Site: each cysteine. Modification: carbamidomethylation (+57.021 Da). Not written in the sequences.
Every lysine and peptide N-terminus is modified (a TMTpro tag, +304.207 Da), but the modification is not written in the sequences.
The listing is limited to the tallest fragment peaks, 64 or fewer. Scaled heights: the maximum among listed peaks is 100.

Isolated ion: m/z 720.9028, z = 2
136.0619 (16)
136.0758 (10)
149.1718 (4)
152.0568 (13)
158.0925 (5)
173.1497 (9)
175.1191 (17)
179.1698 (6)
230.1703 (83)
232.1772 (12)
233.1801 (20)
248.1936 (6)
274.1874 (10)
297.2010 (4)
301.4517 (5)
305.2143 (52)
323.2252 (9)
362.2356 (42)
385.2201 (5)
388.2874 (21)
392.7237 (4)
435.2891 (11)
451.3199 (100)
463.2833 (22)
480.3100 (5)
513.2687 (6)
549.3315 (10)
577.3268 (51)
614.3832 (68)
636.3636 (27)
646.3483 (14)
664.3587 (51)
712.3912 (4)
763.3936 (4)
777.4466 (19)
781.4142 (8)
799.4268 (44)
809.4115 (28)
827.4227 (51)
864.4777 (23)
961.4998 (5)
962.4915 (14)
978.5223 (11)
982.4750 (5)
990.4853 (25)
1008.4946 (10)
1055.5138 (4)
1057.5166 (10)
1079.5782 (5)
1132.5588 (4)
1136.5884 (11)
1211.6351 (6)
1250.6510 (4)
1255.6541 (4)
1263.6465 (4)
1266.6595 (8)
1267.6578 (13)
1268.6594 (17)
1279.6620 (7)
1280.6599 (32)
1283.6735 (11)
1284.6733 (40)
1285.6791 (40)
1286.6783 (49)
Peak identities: y(1) +K at 451.32; y(2) +Y at 614.38; y(3) +Y at 777.45; y(4) +S at 864.48; y(5) +N at 978.52; y(6) +T at 1079.58; b(1) +G at 362.24; b(2) +T at 463.28; b(3) +N at 577.33; b(4) +S at 664.36; b(5) +Y at 827.42; b(6) +Y at 990.49; y(5)-NH3 at 961.50; b(4)-H2O at 646.35; b(5)-H2O at 809.41; a(2) at 435.29; a(3) at 549.33; a(4) at 636.36; a(5) at 799.43; a(6) at 962.49; precursor-NH3^2 at 712.39; imm Y at 136.08; intact tag at 305.21
Suggested sequence: GTNSYYK
Match probability: 99%
Molecular formula: C53[13C]14H103N11[15N]4O19
Calculated mass: 1439.7906 Da
Mass error: +0.3 ppm
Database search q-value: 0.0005
Residues whose order the peaks leave open: none

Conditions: This sample is of Mus musculus origin. Sample conditions: run type: fraction series; material: leukemia cells from xenograft; health: CRLF2-rearranged Ph-like B-cell acute lymphoblastic leukemia; treatment: ruxolitinib in vivo; extract: TiO2 phosphopeptide enrichment; mixed channels: ruxolitinib 0, 3, 7, 28, 56 days in two xenograft models; fraction: 15. Cleavage enzyme: trypsin. Fragmentation: HCD; instrument: Q Exactive HF.